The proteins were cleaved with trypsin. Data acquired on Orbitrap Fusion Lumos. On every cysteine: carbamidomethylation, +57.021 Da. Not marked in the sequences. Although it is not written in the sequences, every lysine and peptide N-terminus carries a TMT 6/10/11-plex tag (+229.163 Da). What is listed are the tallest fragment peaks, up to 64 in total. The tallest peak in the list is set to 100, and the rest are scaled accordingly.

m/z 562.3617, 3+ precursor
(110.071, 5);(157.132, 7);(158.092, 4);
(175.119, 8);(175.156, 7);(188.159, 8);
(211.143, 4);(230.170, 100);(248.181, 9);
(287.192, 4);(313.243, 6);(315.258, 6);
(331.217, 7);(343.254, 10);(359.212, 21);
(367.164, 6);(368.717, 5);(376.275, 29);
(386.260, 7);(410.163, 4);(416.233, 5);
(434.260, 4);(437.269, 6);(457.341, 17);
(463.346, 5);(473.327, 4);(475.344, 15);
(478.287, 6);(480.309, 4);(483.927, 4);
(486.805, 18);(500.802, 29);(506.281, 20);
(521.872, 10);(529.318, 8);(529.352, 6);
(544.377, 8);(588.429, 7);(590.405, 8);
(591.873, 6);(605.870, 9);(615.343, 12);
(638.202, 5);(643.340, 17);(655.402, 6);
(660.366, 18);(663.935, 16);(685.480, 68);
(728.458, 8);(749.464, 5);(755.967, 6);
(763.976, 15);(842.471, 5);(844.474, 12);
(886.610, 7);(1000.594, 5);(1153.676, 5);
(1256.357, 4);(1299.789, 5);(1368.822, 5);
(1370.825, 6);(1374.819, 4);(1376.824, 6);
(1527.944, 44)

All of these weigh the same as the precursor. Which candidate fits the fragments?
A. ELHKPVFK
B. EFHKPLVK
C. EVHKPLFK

Option B, EFHKPLVK. Looking at matched b and y ions, we get 4 for A, 14 for B and 4 for C.

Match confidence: firm
Peak annotations:
y1 376.275
y2 475.344
y3 588.429
y4 685.480
y5^2 521.872
y6^2 590.405
y7^2 663.935
b1 359.212
b2 506.281
b3 643.340
b4 1000.594
b4^2 500.802
b6^2 605.870
b7^2 655.402
a1 331.217
a2 478.287
a3 615.343
immonium H 110.071
tag ion 230.170